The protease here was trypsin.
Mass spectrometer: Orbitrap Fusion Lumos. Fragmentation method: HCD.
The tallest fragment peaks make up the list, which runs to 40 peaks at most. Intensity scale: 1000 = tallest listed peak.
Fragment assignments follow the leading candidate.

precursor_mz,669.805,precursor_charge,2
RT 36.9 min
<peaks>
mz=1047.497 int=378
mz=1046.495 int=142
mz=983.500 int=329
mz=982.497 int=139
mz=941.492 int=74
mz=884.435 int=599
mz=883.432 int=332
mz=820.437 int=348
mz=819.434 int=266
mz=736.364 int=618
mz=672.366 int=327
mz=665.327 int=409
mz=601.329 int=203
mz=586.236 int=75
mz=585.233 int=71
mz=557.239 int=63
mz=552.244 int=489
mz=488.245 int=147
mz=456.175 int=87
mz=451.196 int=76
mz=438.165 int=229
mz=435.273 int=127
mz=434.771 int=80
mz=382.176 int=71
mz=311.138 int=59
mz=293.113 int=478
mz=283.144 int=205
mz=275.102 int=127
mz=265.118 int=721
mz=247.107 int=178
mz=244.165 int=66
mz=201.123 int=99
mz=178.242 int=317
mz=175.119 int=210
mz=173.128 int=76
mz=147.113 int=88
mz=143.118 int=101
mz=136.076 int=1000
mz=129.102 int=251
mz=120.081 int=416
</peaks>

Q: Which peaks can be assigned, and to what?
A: 175.12 y1 +R; 451.20 y3 +M(ox)E; 552.24 y4 +T; 665.33 y5 +I; 736.36 y6 +A; 883.43 y7 +F; 1046.50 y8 +Y; 293.11 b2 +EY; 456.18 b3 +Y; 488.25 y4-CH4SO; 601.33 y5-CH4SO; 672.37 y6-CH4SO; 819.43 y7-CH4SO; 982.50 y8-CH4SO; 275.10 b2-H2O; 438.17 b3-H2O; 585.23 b4-H2O; 265.12 a2; 283.14 int. YF-CO; 311.14 int. YF; 382.18 int. YFA; 120.08 imm F; 136.08 imm Y

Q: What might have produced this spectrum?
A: EYYFAITM(ox)ER (prob. 99%)

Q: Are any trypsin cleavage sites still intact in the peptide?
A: Missed sites: 0.

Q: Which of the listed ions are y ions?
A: y1, y3, y4, y5, y6, y7 and y8.

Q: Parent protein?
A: Succinate--CoA ligase [ADP-forming] subunit beta, mitochondrial (SUCLA2, Q9P2R7), residues 166 to 175.

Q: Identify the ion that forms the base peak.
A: The m/z 136.076 peak is imm Y, meaning the immonium ion of tyrosine.